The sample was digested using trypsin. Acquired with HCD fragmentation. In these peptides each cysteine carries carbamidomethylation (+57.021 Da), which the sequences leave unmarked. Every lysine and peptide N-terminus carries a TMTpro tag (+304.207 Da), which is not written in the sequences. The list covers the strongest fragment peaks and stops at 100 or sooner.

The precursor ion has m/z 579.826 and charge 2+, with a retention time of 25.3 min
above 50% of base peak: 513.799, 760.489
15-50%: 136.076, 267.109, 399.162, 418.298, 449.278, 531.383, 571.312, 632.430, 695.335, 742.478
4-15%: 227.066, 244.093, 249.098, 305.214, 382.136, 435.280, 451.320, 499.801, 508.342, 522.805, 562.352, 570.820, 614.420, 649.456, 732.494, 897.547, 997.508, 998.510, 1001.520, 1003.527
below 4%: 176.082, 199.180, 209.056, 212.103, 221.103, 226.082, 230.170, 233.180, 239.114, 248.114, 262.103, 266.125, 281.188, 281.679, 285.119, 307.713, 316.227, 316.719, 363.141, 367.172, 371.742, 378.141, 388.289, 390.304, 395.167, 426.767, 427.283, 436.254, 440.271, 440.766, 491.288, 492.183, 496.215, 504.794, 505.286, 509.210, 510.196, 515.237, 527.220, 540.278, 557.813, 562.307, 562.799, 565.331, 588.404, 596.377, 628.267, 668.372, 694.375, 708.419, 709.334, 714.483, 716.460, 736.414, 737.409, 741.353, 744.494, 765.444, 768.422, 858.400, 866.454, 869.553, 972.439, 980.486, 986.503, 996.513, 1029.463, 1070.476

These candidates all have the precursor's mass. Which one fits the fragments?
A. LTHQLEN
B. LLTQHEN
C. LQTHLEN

Candidate B. Matches among the b and y ions: 6 for A, 12 for B and 6 for C.

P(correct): 99%
Peak identities: 760.489 b4; 513.799 b6++; 449.278 b5++; 399.162 y3; 571.312 precursor-NH3++; 632.430 b3; 531.383 b2; 742.478 b4-H2O; 418.298 b1; 267.109 int. HE; 570.820 precursor-H2O++; 244.093 y2-H2O; 732.494 a4; 614.420 b3-H2O; 249.098 int. HE-H2O; 897.547 b5; 305.214 tag ion; 382.136 y3-NH3; 239.114 int. HE-CO; 869.553 a5; 628.267 y5; 741.353 y6; 262.103 y2; 390.304 a1; 505.286 b6-NH3++; 440.766 b5-NH3++; 510.196 y4-NH3; 504.794 b6-H2O++; 440.271 b5-H2O++; 266.125 int. QH; 527.220 y4; 509.210 y4-H2O; 395.167 int. QHE; 496.215 int. TQHE; 367.172 int. TQH